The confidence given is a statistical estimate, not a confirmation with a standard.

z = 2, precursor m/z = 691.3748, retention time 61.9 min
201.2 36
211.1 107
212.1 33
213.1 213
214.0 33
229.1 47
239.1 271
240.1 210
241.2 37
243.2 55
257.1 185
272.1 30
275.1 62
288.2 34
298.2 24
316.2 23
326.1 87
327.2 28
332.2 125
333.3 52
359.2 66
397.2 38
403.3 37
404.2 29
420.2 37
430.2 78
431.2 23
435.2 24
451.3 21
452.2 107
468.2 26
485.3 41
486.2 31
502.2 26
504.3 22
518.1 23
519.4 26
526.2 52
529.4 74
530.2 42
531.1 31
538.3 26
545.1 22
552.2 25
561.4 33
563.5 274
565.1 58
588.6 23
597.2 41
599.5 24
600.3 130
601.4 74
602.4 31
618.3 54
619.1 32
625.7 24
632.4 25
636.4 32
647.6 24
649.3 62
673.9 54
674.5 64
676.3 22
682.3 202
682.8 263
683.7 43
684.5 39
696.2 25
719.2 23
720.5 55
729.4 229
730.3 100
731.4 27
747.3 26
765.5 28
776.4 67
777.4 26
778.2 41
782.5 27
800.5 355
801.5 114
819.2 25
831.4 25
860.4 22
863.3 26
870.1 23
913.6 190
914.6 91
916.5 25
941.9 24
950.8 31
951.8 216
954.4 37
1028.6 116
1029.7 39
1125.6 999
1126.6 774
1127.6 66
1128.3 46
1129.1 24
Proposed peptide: QQPDLAEAVAAIR
Probability: 0.99
Modifications: none; Elemental formula: C59H100N18O20; Monoisotopic mass: 1380.7361 Da; Precursor mass error: -0.8 ppm; Bond coverage: 10 of 12; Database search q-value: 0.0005; Measured neutral mass: 1380.735 Da; Residues the ladder does not order: I12-R13
Annotated peaks: {"a2": 229.1, "b2-H2O": 239.1, "b2": 257.1, "y2": 288.2, "a3": 326.1, "y3": 359.2, "y4": 430.2, "y4 iso1": 431.2, "b4-H2O": 451.3, "b4-NH3": 452.2, "y5": 529.4, "y11^2+": 563.5, "y6": 600.3, "b6-NH3": 636.4, "precursor-H2O^2+": 682.3, "y7": 729.4, "y7 iso1": 730.3, "y8": 800.5, "y8 iso1": 801.5, "y9": 913.6, "y9 iso1": 914.6, "y10": 1028.6, "y10 iso1": 1029.7, "y11": 1125.6, "y11 iso1": 1126.6}

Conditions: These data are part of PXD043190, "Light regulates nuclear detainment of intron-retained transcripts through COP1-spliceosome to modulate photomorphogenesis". The sample was obtained from Arabidopsis thaliana. The sample: genotype: DCS5 overexpression (YFP tag); treatment: immunoprecipitation bait DCS5 (YFP tag). The protein sample was treated with trypsin for digestion. For these measurements the instrument was Orbitrap Fusion and fragmentation was done by HCD. Low-resolution MS/MS; allow 0.5 m/z on fragment masses.